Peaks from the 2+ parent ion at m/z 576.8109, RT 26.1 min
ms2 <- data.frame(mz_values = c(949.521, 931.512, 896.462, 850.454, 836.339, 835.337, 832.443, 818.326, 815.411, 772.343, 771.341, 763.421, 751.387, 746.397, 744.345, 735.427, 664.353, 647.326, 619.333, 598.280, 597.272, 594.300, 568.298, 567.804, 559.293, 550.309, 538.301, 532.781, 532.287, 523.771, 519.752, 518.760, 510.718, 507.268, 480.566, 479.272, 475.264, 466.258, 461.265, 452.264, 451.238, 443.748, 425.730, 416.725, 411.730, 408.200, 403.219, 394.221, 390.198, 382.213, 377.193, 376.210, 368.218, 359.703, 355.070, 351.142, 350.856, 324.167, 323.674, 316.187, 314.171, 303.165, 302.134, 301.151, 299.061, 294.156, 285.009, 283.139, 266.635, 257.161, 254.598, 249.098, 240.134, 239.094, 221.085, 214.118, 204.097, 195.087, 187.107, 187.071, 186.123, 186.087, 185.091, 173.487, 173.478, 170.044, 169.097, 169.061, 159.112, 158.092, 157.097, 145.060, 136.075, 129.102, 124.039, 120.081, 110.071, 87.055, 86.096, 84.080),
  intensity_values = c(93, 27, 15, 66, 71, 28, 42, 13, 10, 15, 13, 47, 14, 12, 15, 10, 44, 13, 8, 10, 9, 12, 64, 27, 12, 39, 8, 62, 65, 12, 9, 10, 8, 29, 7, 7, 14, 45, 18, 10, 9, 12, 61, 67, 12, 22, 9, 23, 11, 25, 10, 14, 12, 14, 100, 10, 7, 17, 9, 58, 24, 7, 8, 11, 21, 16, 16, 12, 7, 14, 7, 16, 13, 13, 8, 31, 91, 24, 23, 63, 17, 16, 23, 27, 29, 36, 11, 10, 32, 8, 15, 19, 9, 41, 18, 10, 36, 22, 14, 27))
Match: KQHGVNVSVNA 0.99
Formula: C48H81N17O16
Calculated mass: 1151.6047 Da
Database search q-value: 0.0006
Organism: Homo sapiens
Measured neutral mass: 1151.607 Da
Ion assignments:
Imm-K-NH3	84.08
Imm-N	87.06
Imm-H	110.07
internal-GV-CO	129.10
internal-GV	157.10
internal-VS-CO	159.11
internal-VS-H2O	169.10
y(2)-H2O	186.09
internal-VN-CO	186.12
y(2)-NH3	187.07
internal-VS	187.11
internal-HG	195.09
y(2)	204.10
internal-VN	214.12
b(2)-NH3	240.13
b(2)	257.16
internal-NVS-H2O	283.14
internal-HGV	294.16
internal-NVS	301.15
y(3)	303.17
b(6)-H2O^2+	323.67
b(6)-NH3^2+	324.17
b(3)-H2O	376.21
b(3)-NH3	377.19
b(7)^2+	382.21
y(4)	390.20
b(3)	394.22
internal-HGVN	408.20
b(8)-H2O^2+	416.73
b(8)^2+	425.73
b(4)	451.24
b(9)-H2O^2+	466.26
b(9)^2+	475.26
b(10)-NH3^2+	523.77
b(10)^2+	532.29
b(5)	550.31
prec-H2O^2+	567.80
prec-NH3^2+	568.30
b(6)-NH3	647.33
b(6)	664.35
a(7)	735.43
b(7)-NH3	746.40
b(7)	763.42
b(8)-H2O	832.44
b(8)	850.45
y(9)	896.46
b(9)-H2O	931.51
b(9)	949.52

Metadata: Material from Homo sapiens was analysed. The peptides were not produced by a protease digestion step. MS instrument: Orbitrap Fusion | fragmentation: HCD.